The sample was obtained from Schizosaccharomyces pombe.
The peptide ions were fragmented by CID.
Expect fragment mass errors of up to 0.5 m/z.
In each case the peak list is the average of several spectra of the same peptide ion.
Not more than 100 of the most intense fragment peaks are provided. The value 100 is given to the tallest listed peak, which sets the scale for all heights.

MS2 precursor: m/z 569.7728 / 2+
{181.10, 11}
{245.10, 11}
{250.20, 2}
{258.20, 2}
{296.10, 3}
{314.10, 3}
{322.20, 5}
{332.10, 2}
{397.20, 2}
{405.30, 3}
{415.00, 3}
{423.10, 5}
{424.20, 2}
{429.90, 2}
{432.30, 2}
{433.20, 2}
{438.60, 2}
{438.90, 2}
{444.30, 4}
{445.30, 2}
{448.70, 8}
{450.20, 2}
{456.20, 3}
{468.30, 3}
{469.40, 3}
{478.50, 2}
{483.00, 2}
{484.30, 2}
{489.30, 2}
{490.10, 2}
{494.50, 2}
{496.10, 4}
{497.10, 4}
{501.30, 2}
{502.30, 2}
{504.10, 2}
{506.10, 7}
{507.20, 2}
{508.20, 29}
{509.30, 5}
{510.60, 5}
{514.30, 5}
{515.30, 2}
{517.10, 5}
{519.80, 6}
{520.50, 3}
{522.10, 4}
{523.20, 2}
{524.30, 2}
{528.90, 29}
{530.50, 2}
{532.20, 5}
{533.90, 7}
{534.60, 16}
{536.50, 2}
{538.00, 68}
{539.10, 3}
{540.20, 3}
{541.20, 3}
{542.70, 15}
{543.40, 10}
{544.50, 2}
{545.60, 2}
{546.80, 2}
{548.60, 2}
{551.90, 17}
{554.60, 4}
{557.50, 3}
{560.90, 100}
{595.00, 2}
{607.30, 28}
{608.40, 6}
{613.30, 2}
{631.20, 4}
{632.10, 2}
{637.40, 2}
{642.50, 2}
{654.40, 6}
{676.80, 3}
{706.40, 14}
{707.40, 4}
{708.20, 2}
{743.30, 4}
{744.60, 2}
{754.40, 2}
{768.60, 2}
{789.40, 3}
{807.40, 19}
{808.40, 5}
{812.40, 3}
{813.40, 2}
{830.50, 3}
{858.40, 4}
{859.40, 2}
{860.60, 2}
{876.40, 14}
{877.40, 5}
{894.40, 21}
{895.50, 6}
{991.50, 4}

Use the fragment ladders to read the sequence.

Charge 2+ and m/z 569.7728 put the neutral mass of the precursor at 1137.531 Da.

The y series is read from the C-terminus and starts from water plus a proton (19.018):
y2 322.20: +303.18 = a gap that may be F + R, or M(+15.99) + R (this step gives no order)
y3 508.20: +186.00 = W
y4 607.30: +99.10 = V
y5 706.40: +99.10 = V
y6 807.40: +101.00 = T
y7 894.40: +87.00 = S
y8 991.50: +97.10 = P
What remains between the final y ion and the whole peptide (MH+)? 147.04 = a gap consistent with F, or M(+15.99)

The b series goes from the N-terminus, and its starting value is a proton (1.007):
b2 245.10: +244.09 = a gap that may be D + E, or F + P, or L/I + M, or M(+15.99) + P (this step gives no order)
b3 332.10: +87.00 = S
b4 433.20: +101.10 = T
b5 532.20: +99.00 = V

Result: (147.04 Da)PSTVVW(303.18 Da), incomplete where a mass is shown.

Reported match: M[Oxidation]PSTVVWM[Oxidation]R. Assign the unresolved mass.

147.04 = M[Oxidation] (calculated 147.035)
303.18 = M[Oxidation]R (calculated 303.137)
Calculated mass 1137.531 Da; observed 1137.531 Da.

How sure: 99%
What each peak is: b2 245.10; b3-H2O 314.10; y2 322.20; b3 332.10; b4 433.20; y3 508.20; y3 iso1 509.30; b5-H2O 514.30; b5-H2O iso1 515.30; b5 532.20; prec-H2O²⁺ 560.90; y4 607.30; y4 iso1 608.40; y5 706.40; y5 iso1 707.40; y6 807.40; y6 iso1 808.40; y7-H2O 876.40; y7 894.40; y7 iso1 895.50; y8 991.50